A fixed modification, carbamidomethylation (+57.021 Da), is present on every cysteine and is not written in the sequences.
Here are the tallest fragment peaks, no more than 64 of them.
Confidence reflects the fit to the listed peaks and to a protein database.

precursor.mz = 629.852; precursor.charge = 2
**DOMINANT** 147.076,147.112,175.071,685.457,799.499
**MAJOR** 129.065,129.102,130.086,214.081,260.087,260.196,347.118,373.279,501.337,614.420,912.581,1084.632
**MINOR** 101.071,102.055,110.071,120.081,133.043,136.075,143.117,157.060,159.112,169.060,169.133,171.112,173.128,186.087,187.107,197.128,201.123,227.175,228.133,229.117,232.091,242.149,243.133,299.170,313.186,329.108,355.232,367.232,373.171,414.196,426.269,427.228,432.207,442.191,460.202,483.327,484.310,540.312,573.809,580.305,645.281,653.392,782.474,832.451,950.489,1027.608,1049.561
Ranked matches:
#1 SSGDLNAIQIIK: 99%
Modified residues: none; Theoretical neutral mass: 1257.6929 Da; Intensity explained: 80%; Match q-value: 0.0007; From protein: T-complex protein 1 subunit beta (LOC116289398, A0A6P8HHW9); Residues: 190-201; Order taken from the database: none
Peak assignments: 799.499: y7, 175.071: b2, 147.076: a2, 685.457: y6, 147.112: y1, 347.118: b4, 1084.632: y10, 501.337: y4, 260.196: y2, 614.420: y5, 912.581: y8, 129.102: y1-H2O, 214.081: b3-H2O, 260.087: int SGD, 130.086: y1-NH3, 373.279: y3, 299.170: int LNA, 242.149: int IQ, 157.060: b2-H2O, 201.123: int DL-CO, 1027.608: y9, 329.108: b4-H2O, 484.310: y4-NH3, 432.207: a5, 427.228: int NAIQ, 313.186: int AIQ, 426.269: int AIQI, 414.196: int DLNA, 229.117: int DL, 442.191: b5-H2O, 355.232: int IQI, 483.327: y4-H2O, 101.071: immonium Q, 228.133: int LN, 645.281: b7, 782.474: y7-NH3, 460.202: b5, 232.091: b3, 186.087: int NA, 373.171: int SGDL, 227.175: int II

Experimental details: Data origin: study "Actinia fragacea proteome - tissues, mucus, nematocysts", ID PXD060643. Species: Actinia fragacea. Sample details: extract: SDT buffer protein extract, trypsin digest. Protease for the digest: trypsin. Measured on Q Exactive HF (HCD).